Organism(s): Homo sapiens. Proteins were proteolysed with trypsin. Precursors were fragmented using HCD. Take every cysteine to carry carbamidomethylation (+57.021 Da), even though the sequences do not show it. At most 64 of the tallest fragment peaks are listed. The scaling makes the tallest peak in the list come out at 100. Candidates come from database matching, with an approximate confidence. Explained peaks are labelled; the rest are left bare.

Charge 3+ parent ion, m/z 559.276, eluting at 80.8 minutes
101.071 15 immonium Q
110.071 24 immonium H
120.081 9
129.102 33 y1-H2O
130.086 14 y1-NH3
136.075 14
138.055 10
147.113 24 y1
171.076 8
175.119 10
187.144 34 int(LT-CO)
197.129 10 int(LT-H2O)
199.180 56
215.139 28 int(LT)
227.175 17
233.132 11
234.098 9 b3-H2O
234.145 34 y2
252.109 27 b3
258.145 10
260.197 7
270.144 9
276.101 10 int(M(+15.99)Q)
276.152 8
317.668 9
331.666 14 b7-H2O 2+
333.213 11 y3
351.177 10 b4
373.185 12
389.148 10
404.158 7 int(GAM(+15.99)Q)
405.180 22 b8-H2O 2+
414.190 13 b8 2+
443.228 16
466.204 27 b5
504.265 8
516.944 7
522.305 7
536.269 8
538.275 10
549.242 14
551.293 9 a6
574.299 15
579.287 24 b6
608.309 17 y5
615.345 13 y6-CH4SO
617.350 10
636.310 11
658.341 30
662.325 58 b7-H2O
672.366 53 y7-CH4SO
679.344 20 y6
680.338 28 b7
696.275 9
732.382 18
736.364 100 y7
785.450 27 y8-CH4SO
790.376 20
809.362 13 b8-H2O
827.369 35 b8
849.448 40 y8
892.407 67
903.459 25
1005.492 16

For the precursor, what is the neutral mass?
Multiplying (m/z − 1.00728) by 3 gives a neutral mass of 1674.806 Da.

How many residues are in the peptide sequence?
16 residues long.

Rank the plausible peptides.
GGHVDLTM(+15.99)LGAM(+15.99)QVSK
How sure: 99%

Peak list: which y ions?
y1, y2, y3, y5, y6, y7 and y8.

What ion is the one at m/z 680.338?
At m/z 680.338: b7, corresponding to the first 7 residues (GGHVDLT), charge 1+.

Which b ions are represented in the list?
b3, b4, b5, b6, b7 and b8.

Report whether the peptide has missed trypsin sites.
It has none.